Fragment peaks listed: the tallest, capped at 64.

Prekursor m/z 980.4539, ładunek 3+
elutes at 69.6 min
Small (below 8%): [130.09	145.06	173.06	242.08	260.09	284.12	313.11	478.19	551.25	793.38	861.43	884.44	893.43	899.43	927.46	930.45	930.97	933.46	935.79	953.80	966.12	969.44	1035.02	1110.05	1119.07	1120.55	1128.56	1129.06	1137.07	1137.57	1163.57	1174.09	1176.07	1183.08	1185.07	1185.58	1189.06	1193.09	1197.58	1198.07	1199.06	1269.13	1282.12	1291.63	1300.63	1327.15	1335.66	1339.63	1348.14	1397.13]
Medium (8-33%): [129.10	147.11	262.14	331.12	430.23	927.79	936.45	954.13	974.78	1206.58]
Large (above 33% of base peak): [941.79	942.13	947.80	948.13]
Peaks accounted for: none made
Leading candidate: none found
Precursor neutral mass: 2938.340 Da

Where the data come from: organism=Trichoplusia ni. Experimental condition: strain: High Five cells; material: purified recombinant human UBR4/KCMF1/CALM1 complex with copurified insect proteins; extract: HisTrap affinity and size-exclusion purification. The protease used was trypsin. Mass spectrometer: Orbitrap Exploris 480. Fragmentation method: HCD.